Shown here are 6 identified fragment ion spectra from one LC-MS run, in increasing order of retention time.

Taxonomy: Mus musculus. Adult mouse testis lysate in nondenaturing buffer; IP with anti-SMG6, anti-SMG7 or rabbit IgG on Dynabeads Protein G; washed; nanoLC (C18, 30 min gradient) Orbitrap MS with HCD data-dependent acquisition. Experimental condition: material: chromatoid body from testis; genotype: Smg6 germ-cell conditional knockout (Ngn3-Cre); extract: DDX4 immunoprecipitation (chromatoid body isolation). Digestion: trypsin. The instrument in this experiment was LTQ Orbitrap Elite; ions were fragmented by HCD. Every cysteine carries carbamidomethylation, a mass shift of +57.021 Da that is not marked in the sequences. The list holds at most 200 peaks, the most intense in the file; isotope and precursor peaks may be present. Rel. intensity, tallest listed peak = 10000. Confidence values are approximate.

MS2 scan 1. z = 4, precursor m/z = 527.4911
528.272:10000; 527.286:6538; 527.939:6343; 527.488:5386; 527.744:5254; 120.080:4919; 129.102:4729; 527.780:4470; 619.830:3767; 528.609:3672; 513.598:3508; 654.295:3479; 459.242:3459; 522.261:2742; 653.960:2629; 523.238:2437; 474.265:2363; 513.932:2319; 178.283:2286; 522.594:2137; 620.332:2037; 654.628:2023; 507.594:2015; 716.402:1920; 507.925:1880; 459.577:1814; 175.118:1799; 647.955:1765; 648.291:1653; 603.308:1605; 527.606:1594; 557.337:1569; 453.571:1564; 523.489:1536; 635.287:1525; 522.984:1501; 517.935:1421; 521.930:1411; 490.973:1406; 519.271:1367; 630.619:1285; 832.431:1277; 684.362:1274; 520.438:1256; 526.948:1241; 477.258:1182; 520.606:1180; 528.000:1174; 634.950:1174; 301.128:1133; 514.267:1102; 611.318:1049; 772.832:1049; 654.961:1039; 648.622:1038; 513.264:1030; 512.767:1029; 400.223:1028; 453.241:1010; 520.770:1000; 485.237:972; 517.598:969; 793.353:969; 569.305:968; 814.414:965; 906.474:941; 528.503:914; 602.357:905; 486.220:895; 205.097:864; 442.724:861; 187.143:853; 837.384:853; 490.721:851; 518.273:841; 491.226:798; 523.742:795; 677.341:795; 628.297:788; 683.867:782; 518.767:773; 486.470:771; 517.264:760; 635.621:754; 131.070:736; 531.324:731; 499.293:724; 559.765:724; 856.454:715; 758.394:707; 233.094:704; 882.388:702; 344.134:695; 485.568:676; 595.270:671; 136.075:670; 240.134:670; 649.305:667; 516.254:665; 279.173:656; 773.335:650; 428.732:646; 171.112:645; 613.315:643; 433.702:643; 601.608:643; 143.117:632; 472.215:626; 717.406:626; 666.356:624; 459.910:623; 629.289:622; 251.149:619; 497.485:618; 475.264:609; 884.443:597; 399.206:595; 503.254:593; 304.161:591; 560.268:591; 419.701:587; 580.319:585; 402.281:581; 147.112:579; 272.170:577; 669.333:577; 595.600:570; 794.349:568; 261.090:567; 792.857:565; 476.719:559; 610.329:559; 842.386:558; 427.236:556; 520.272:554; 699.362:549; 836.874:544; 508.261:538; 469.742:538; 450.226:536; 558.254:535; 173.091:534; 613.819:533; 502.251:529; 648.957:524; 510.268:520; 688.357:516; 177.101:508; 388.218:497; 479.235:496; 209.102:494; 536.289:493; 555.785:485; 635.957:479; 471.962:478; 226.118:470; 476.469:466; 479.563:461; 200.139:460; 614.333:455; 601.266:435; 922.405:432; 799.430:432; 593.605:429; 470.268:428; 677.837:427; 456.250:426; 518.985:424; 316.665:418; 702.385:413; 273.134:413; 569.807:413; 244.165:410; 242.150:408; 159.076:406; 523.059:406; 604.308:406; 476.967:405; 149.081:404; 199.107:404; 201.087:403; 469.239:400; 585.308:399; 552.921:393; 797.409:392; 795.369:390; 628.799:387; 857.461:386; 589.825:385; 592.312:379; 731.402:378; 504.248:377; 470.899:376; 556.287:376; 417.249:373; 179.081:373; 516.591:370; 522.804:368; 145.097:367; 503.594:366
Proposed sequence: FGTEKCEHEEEKEGLER [confident]
Modifications: only the fixed ones | Formula: C87H135N25O34S | Explained intensity: 22% | Bond coverage: 12 of 16 | Precursor neutral mass: 2105.935 Da
Annotation: 120.080 = imm(F), 175.118 = y1, 177.101 = a2, 205.097 = b2, 304.161 = y2, 456.250 = y4-H2O, 474.265 = y4, 475.264 = y4 13C, 476.469 = y15++++, 476.719 = y15++++ 13C, 476.967 = y15++++ 13C2, 490.721 = y16++++, 490.973 = y16++++ 13C, 491.226 = y16++++ 13C2, 522.984 = parent-H2O++++, 523.238 = parent-H2O++++ 13C, 523.489 = parent-H2O++++ 13C2, 523.742 = parent-H2O++++ 13C3, 527.488 = parent++++, 558.254 = y13+++, 559.765 = y9++, 560.268 = y9++ 13C, 601.266 = y14+++, 603.308 = y5, 604.308 = y5 13C, 628.297 = y10++, 628.799 = y10++ 13C, 634.950 = y15+++, 635.287 = y15+++ 13C, 635.621 = y15+++ 13C2, 635.957 = y15+++ 13C3, 653.960 = y16+++, 654.295 = y16+++ 13C, 654.628 = y16+++ 13C2, 654.961 = y16+++ 13C3, 731.402 = y6, 772.832 = y12++, 773.335 = y12++ 13C, 836.874 = y13++

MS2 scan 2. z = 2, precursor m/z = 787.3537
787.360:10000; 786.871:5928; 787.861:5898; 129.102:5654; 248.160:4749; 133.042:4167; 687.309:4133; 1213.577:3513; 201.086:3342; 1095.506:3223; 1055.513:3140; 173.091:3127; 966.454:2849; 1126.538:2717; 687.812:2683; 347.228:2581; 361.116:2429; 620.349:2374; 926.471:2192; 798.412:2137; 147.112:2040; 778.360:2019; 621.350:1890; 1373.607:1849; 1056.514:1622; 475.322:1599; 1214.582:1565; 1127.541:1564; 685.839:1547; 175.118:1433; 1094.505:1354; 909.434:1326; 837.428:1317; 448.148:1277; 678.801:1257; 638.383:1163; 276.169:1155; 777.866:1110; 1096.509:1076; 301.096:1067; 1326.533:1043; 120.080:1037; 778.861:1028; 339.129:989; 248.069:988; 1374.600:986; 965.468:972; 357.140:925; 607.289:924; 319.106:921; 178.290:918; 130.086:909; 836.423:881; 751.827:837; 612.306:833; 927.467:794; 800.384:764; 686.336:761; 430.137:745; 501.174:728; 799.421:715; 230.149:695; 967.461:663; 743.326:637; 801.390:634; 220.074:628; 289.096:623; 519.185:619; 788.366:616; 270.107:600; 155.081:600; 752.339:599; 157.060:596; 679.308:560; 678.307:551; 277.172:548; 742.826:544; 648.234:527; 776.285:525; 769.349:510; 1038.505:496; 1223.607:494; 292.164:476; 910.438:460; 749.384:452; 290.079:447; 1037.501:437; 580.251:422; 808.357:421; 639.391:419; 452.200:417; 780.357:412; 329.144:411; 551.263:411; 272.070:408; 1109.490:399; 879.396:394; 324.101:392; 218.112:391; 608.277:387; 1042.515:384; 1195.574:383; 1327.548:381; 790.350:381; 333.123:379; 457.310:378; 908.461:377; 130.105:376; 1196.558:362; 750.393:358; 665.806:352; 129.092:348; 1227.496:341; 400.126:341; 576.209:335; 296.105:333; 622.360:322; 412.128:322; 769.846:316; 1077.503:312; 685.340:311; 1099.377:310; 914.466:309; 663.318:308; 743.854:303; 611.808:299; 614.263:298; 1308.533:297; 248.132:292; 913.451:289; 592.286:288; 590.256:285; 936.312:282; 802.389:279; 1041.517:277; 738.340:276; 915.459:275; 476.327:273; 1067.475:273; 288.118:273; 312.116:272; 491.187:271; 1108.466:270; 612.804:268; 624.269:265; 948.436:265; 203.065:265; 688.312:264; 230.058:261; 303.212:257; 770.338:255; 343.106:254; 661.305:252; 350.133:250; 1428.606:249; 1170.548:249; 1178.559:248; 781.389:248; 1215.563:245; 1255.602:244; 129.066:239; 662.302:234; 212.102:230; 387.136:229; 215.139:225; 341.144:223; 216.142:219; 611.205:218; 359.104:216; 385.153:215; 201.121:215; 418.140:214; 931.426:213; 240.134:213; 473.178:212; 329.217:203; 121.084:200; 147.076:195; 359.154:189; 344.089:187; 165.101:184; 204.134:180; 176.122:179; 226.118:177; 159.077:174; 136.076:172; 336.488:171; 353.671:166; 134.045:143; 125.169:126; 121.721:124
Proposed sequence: AECSAEQCYKVTK [confident]
Modifications: only the fixed ones | Formula: C64H104N18O24S2 | Explained intensity: 53% | Bond coverage: 12 of 12 | Precursor neutral mass: 1572.693 Da
Annotation: 129.102 = y1-H2O, 130.086 = y1-NH3, 130.105 = y1-H2O 13C, 133.042 = imm(C(cam)), 134.045 = imm(C(cam)) 13C, 136.076 = imm(Y), 147.112 = y1, 159.077 = internal SA, 173.091 = a2, 201.086 = b2, 201.121 = internal VT, 220.074 = internal CS-CO, 230.058 = internal CS-H2O, 230.149 = y2-H2O, 248.069 = internal CS, 248.160 = y2, 270.107 = internal SAE-H2O, 272.070 = internal EC-H2O, 288.118 = internal SAE, 289.096 = internal QC, 290.079 = internal EC, 292.164 = internal YK, 296.105 = internal CY-CO, 301.096 = internal CSA-H2O, 319.106 = internal CSA, 324.101 = internal CY, 329.144 = internal AEQ, 329.217 = y3-H2O, 333.123 = a3, 343.106 = b3-H2O, 347.228 = y3, 361.116 = b3, 400.126 = internal EQC-H2O, 418.140 = internal EQC, 430.137 = b4-H2O, 448.148 = b4, 457.310 = y4-H2O, 475.322 = y4, 476.327 = y4 13C, 491.187 = a5, 501.174 = b5-H2O, 519.185 = b5, 551.263 = internal CYKV, 580.251 = internal QCYK, 607.289 = y10++, 638.383 = y5, 639.391 = y5 13C, 678.307 = y11-H2O++, 678.801 = y11-NH3++, 679.308 = y11-NH3++ 13C, 687.309 = y11++, 687.812 = y11++ 13C, 688.312 = y11++ 13C2, 742.826 = y12-H2O++, 743.326 = y12-NH3++, 751.827 = y12++, 776.285 = b7, 781.389 = y6-NH3, 798.412 = y6, 799.421 = y6 13C, 908.461 = y7-H2O, 926.471 = y7, 927.467 = y7 13C, 936.312 = b8, 1037.501 = y8-H2O, 1038.505 = y8-H2O 13C, 1055.513 = y8, 1056.514 = y8 13C, 1099.377 = b9, 1126.538 = y9, 1127.541 = y9 13C, 1195.574 = y10-H2O, 1196.558 = y10-NH3, 1213.577 = y10, 1214.582 = y10 13C, 1308.533 = b11-H2O, 1326.533 = b11, 1327.548 = b11 13C, 1373.607 = y11, 1374.600 = y11 13C
Apparently also in the isolation window: ELCQQIHAECKR (2+, m/z 786.37): 175.118 = y1, 303.212 = y2, 592.286 = y4, 663.318 = y5, 800.384 = y6, 1041.517 = y8

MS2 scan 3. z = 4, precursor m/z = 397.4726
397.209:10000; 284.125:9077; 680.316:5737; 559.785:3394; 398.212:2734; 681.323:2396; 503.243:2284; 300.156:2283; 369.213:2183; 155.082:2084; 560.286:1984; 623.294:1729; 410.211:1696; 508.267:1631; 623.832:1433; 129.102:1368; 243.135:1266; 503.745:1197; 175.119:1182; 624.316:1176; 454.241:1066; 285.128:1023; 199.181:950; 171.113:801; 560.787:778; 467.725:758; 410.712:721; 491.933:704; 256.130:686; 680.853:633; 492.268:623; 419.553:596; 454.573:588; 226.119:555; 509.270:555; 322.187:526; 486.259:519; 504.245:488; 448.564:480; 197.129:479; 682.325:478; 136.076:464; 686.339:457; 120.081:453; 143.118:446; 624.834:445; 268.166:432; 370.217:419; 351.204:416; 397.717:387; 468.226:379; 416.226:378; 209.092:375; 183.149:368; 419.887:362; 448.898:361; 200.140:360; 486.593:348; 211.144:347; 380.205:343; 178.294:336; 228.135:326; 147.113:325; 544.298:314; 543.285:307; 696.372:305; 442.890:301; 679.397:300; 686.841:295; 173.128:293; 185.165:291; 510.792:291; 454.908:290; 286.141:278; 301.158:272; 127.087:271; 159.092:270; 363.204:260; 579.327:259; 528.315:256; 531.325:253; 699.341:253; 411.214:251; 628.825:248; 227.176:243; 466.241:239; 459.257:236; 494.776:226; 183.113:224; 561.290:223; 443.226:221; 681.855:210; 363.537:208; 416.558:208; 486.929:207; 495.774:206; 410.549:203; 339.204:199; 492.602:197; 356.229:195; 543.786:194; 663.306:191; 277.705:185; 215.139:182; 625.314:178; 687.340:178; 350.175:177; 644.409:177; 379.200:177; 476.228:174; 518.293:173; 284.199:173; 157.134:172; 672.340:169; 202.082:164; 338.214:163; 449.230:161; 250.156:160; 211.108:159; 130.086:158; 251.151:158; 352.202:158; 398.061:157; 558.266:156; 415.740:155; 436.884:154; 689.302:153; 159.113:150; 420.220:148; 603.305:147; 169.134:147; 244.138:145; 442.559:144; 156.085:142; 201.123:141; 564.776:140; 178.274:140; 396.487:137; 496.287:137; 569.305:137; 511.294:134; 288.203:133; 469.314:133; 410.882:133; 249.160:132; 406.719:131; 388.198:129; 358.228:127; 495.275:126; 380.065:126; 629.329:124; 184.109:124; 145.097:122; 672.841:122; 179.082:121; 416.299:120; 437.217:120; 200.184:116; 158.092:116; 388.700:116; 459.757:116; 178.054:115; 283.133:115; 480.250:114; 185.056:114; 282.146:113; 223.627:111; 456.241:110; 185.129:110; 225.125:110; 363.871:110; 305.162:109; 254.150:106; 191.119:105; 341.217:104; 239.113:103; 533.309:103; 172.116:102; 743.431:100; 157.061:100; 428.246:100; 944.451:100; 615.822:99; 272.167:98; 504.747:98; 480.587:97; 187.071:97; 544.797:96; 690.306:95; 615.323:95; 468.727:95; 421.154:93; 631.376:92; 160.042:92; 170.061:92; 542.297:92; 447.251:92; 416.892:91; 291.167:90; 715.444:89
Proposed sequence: LLNKLADLMERDR [confident]
Modifications: none | Formula: C67H119N21O21S | Explained intensity: 27% | Bond coverage: 9 of 12 | Precursor neutral mass: 1585.861 Da
Annotation: 158.092 = y1-NH3, 175.119 = y1, 199.181 = a2, 200.184 = a2 13C, 223.627 = y3++, 227.176 = b2, 300.156 = internal LAD, 301.158 = internal LAD 13C, 341.217 = b3, 356.229 = internal LNK, 410.211 = y6++, 410.712 = y6++ 13C, 411.214 = y6++ 13C2, 416.226 = y10+++, 416.558 = y10+++ 13C, 416.892 = y10+++ 13C2, 454.241 = y11+++, 454.573 = y11+++ 13C, 454.908 = y11+++ 13C2, 467.725 = y7++, 468.226 = y7++ 13C, 468.727 = y7++ 13C2, 469.314 = b4, 491.933 = y12+++, 492.268 = y12+++ 13C, 492.602 = y12+++ 13C2, 503.243 = y8++, 503.745 = y8++ 13C, 504.245 = y8++ 13C2, 504.747 = y8++ 13C3, 558.266 = y4-NH3, 559.785 = y9++, 560.286 = y9++ 13C, 560.787 = y9++ 13C2, 561.290 = y9++ 13C3, 615.323 = y10-NH3++, 615.822 = y10-NH3++ 13C, 623.832 = y10++, 672.340 = y11-NH3++, 672.841 = y11-NH3++ 13C, 680.853 = y11++, 689.302 = y5-NH3, 690.306 = y5-NH3 13C

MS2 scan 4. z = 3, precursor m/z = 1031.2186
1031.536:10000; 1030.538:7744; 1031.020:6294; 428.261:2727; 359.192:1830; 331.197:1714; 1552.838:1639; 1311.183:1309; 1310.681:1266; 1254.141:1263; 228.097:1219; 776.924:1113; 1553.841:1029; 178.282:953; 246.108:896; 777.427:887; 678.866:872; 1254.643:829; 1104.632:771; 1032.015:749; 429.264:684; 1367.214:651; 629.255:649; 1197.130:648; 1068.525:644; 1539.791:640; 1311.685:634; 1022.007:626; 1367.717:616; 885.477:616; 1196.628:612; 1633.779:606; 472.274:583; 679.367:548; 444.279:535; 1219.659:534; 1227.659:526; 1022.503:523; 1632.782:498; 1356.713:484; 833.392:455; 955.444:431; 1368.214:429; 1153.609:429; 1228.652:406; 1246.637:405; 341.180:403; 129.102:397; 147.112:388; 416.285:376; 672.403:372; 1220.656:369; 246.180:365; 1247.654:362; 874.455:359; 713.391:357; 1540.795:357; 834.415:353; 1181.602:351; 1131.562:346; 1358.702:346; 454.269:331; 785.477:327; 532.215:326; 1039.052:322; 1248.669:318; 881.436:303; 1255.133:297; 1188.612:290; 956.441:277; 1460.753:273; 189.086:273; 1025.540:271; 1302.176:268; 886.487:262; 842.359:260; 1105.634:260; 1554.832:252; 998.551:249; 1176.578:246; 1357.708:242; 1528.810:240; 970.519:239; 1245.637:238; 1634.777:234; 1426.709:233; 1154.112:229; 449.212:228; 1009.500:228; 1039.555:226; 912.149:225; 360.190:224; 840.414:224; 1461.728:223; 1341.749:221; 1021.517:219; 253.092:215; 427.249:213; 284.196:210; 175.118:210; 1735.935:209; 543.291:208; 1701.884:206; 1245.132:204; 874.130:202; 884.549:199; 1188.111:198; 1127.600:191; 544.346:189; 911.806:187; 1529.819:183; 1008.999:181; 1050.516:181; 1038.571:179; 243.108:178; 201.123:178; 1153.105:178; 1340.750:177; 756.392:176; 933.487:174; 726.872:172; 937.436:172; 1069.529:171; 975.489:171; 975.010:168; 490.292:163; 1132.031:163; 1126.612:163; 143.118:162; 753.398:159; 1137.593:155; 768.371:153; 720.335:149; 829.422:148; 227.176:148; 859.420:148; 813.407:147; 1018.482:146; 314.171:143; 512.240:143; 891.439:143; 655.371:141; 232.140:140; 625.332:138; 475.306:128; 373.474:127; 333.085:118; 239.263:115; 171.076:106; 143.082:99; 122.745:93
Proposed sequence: STGLILDSGATHTTAIPVHDGYVLQQGIVK [confident]
Modifications: none | Formula: C137H223N37O44 | Explained intensity: 38% | Bond coverage: 20 of 29 | Precursor neutral mass: 3090.634 Da
Annotation: 129.102 = y1-H2O, 147.112 = y1, 171.076 = b2-H2O, 189.086 = b2, 227.176 = internal LI, 228.097 = b3-H2O, 246.108 = b3, 246.180 = y2, 253.092 = internal HD, 284.196 = internal GLI, 331.197 = a4, 341.180 = b4-H2O, 359.192 = b4, 416.285 = y4, 444.279 = a5, 449.212 = internal PVHD, 454.269 = b5-H2O, 472.274 = b5, 544.346 = y5, 655.371 = y6-NH3, 672.403 = y6, 678.866 = y12++, 679.367 = y12++ 13C, 776.924 = y14++, 777.427 = y14++ 13C, 785.477 = y7, 884.549 = y8, 1025.540 = parent-NH3+++, 1038.571 = y19++, 1104.632 = y10, 1105.634 = y10 13C, 1153.105 = y22++, 1153.609 = y22++ 13C, 1154.112 = y22++ 13C2, 1188.111 = y23-NH3++, 1188.612 = y23-NH3++ 13C, 1196.628 = y23++, 1197.130 = y23++ 13C, 1219.659 = y11, 1220.656 = y11 13C, 1245.132 = y24-H2O++, 1245.637 = y24-H2O++ 13C, 1254.141 = y24++, 1254.643 = y24++ 13C, 1302.176 = y25-NH3++, 1310.681 = y25++, 1311.183 = y25++ 13C, 1311.685 = y25++ 13C2, 1356.713 = y12, 1357.708 = y12 13C, 1358.702 = y12 13C2, 1426.709 = b15, 1539.791 = b16, 1540.795 = b16 13C, 1552.838 = y14, 1553.841 = y14 13C, 1554.832 = y14 13C2, 1735.935 = b18

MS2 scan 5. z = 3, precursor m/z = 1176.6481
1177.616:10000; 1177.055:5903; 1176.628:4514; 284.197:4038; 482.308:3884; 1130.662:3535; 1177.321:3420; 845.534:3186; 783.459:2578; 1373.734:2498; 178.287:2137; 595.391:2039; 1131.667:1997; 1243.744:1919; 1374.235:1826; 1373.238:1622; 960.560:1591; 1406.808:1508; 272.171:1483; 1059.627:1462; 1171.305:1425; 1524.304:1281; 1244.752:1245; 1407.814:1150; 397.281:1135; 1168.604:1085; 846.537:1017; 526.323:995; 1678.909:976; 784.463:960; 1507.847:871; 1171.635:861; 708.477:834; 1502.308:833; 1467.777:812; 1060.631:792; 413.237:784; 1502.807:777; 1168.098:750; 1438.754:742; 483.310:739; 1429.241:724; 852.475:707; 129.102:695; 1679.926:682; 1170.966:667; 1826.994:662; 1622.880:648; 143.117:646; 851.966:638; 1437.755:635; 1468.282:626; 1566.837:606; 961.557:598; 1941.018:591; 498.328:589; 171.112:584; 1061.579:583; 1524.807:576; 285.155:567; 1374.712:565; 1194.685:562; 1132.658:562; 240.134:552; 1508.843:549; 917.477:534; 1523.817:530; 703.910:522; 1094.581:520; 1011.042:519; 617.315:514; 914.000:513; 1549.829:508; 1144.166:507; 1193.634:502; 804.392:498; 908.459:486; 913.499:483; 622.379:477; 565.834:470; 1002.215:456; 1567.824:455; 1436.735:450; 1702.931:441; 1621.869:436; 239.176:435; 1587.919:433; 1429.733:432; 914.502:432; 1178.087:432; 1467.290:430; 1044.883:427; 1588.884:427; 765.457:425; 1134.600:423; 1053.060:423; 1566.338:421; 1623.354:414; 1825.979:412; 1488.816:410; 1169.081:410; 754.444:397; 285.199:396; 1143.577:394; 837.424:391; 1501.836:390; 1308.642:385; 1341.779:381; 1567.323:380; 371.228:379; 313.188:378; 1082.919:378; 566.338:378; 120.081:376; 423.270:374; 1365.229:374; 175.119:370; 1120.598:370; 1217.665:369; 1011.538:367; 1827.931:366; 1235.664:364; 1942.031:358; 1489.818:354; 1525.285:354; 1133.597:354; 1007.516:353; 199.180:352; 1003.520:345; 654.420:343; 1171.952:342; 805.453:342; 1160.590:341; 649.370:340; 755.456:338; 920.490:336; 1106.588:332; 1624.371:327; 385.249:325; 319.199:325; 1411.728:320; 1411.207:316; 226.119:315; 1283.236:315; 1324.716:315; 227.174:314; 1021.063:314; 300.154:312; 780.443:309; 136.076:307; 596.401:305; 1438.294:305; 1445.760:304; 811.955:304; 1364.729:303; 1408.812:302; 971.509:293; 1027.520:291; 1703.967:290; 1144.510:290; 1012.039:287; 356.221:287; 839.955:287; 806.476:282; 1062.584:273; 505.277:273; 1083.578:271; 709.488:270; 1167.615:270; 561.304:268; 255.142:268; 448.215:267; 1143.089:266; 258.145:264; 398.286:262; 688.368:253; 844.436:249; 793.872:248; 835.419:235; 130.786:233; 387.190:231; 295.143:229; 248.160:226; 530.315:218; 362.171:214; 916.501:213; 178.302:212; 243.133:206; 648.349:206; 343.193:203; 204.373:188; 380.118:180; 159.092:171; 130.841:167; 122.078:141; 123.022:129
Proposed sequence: GIIIEKEPSKVFFVDFGNTYIAVDHLLPIPR [confident]
Modifications: none | Formula: C168H259N39O44 | Explained intensity: 55% | Bond coverage: 25 of 30 | Precursor neutral mass: 3526.922 Da
Annotation: 120.081 = imm(F), 136.076 = imm(Y), 143.117 = a2, 171.112 = b2, 175.119 = y1, 199.180 = internal II-CO, 227.174 = internal II, 240.134 = internal EK-H2O, 243.133 = internal IE, 255.142 = y2-NH3, 258.145 = internal EK, 272.171 = y2, 284.197 = b3, 285.199 = b3 13C, 295.143 = internal FF, 313.188 = internal PSK, 319.199 = b6-NH3++, 362.171 = internal FVD, 371.228 = internal IEK, 385.249 = y3, 387.190 = internal EKE, 397.281 = b4, 398.286 = b4 13C, 423.270 = y7++, 482.308 = y4, 483.310 = y4 13C, 498.328 = a5, 526.323 = b5, 530.315 = y9++, 565.834 = y10++, 566.338 = y10++ 13C, 595.391 = y5, 622.379 = y11++, 654.420 = b6, 703.910 = y12++, 708.477 = y6, 754.444 = y13++, 765.457 = b7-H2O, 783.459 = b7, 784.463 = b7 13C, 839.955 = y15++, 845.534 = y7, 846.537 = y7 13C, 851.966 = b15++, 852.475 = b15++ 13C, 913.499 = y16++, 914.000 = y16++ 13C, 914.502 = y16++ 13C2, 916.501 = b16-H2O++, 960.560 = y8, 961.557 = y8 13C, 1011.042 = b18++, 1011.538 = b18++ 13C, 1012.039 = b18++ 13C2, 1053.060 = b19-NH3++, 1059.627 = y9, 1060.631 = y9 13C, 1061.579 = b19++, 1130.662 = y10, 1131.667 = y10 13C, 1134.600 = b20-NH3++, 1143.089 = b20++, 1167.615 = y20++, 1170.966 = parent-NH3+++, 1171.305 = parent-NH3+++ 13C, 1171.635 = parent-NH3+++ 13C2, 1243.744 = y11, 1244.752 = y11 13C, 1324.716 = y23++, 1341.779 = b12, 1364.729 = y24-NH3++, 1365.229 = y24-NH3++ 13C, 1373.238 = y24++, 1373.734 = y24++ 13C, 1374.235 = y24++ 13C2, 1406.808 = y12, 1407.814 = y12 13C, 1408.812 = y12 13C2, 1429.241 = y25-NH3++, 1429.733 = y25-NH3++ 13C, 1437.755 = y25++, 1467.290 = b26++, 1507.847 = y13, 1508.843 = y13 13C, 1523.817 = b27++, 1566.338 = y27++, 1566.837 = y27++ 13C, 1587.919 = b14, 1622.880 = y28++, 1678.909 = y15, 1679.926 = y15 13C, 1702.931 = b15, 1825.979 = y16, 1826.994 = y16 13C, 1941.018 = y17, 1942.031 = y17 13C
Apparently also in the isolation window: GVQYLNEIKDSVVAGFQWATK (2+, m/z 1177.11): 248.160 = y2, 285.155 = b3, 448.215 = b4, 505.277 = y4, 561.304 = b5, 804.392 = b7, 837.424 = y7, 908.459 = y8, 917.477 = b8, 1160.590 = b10, 1193.634 = y11, 1445.760 = b13, 1549.829 = y14

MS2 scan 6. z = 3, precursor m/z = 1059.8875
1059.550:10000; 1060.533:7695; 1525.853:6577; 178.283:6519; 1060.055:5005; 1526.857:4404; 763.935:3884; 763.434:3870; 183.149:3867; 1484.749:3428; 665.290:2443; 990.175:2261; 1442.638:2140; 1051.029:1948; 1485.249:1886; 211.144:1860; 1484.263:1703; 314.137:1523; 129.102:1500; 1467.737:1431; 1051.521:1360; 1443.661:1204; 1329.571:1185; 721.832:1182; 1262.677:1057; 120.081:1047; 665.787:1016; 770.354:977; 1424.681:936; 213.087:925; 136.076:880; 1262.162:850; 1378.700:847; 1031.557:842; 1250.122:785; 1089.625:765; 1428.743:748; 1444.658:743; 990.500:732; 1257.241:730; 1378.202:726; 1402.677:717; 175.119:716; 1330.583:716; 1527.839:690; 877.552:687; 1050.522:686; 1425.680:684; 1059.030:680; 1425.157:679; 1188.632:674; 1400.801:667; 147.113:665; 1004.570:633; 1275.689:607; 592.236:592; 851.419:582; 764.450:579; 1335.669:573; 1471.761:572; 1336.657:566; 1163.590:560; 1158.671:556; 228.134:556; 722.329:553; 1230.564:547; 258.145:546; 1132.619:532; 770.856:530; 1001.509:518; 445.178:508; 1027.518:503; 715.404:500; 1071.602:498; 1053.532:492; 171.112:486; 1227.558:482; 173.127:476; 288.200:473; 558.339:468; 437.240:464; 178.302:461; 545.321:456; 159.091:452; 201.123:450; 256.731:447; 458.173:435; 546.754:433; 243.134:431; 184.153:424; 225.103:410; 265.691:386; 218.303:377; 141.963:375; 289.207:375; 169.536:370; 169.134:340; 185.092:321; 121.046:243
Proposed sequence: PLPDTMFCAQQIHIPPELPDILKQFTK [probable]
Modifications: only the fixed ones | Formula: C146H229N35O40S2 | Explained intensity: 32% | Bond coverage: 10 of 26 | Precursor neutral mass: 3176.641 Da
Annotation: 120.081 = imm(F), 129.102 = y1-H2O, 147.113 = y1, 183.149 = a2, 184.153 = a2 13C, 211.144 = b2, 314.137 = internal PDT, 437.240 = internal IPPE, 445.178 = internal PDTM, 545.321 = y9++, 763.434 = y13++, 763.935 = y13++ 13C, 770.354 = b13++, 770.856 = b13++ 13C, 877.552 = y7, 1071.602 = y9-H2O, 1089.625 = y9, 1188.632 = y20++, 1262.162 = y21++, 1378.202 = y23++, 1378.700 = y23++ 13C, 1402.677 = b12, 1484.263 = y25++, 1525.853 = y13, 1526.857 = y13 13C